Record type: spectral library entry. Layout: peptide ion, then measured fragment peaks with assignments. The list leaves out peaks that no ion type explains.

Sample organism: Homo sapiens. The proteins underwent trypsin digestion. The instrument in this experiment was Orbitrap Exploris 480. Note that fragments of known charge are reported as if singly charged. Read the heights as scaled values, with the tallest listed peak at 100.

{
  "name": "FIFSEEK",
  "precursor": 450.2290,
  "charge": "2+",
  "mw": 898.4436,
  "ms2": [[120.081, 71, "imm. F"], [129.102, 8, "y_1-H2O"], [130.086, 2, "y_1-NH3"], [147.113, 9, "y_1"], [207.113, 6, "internal-FS-CO"], [233.165, 74, "a_2"], [235.109, 3, "internal-FS"], [258.145, 7, "y_2-H2O"], [261.159, 13, "b_2"], [276.155, 11, "y_2"], [364.151, 2, "internal-FSE"], [387.188, 4, "y_3-H2O"], [405.201, 5, "y_3"], [492.233, 15, "y_4"], [621.288, 5, "y_5-H2O"], [639.298, 100, "y_5"], [752.383, 14, "y_6"]]
}
Certainty: almost certain

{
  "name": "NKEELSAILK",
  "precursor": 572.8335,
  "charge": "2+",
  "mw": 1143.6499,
  "ms2": [[129.102, 84, "y_1-H2O"], [130.086, 23, "y_1-NH3"], [147.113, 52, "y_1"], [226.119, 30, "b_2-NH3"], [243.144, 17, "b_2"], [260.197, 62, "y_2"], [372.192, 19, "b_3"], [515.809, 22, "y_9²⁺"], [531.357, 10, "y_5"], [644.438, 11, "y_6"], [772.395, 13, "b_7"], [773.490, 31, "y_7"], [885.476, 16, "b_8"], [902.525, 100, "y_8"]]
}
Certainty: almost certain